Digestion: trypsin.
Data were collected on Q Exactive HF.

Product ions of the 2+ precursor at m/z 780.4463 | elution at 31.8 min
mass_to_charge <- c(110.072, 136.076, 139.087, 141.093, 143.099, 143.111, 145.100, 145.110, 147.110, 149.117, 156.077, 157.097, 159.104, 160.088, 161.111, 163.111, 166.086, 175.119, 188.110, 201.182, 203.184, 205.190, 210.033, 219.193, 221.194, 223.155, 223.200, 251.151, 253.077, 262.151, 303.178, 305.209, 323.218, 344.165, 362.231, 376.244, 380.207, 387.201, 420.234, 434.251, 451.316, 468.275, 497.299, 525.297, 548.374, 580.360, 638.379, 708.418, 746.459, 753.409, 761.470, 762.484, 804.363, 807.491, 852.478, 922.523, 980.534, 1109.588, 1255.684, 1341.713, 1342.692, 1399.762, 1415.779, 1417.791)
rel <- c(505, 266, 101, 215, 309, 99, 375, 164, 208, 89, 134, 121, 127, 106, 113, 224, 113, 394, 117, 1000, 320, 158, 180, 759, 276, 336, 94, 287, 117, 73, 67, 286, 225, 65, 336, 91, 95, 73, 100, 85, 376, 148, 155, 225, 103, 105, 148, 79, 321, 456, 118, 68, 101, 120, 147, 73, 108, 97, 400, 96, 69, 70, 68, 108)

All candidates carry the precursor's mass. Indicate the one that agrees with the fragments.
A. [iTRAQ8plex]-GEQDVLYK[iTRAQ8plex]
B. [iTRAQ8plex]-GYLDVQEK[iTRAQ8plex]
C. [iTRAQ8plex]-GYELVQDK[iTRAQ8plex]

Selected: B, [iTRAQ8plex]-GYLDVQEK[iTRAQ8plex]. Matches (b and y ions) = 3 for A, 12 for B and 4 for C.

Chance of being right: 0.99
Fragment matches:
* 451.316 = y1 +K[iTRAQ8plex]
* 580.360 = y2 +E
* 708.418 = y3 +Q
* 807.491 = y4 +V
* 922.523 = y5 +D
* 362.231 = b1 +[iTRAQ8plex]-G
* 525.297 = b2 +Y
* 638.379 = b3 +L
* 753.409 = b4 +D
* 852.478 = b5 +V
* 980.534 = b6 +Q
* 1109.588 = b7 +E
* 497.299 = a2
* 136.076 = imm. Y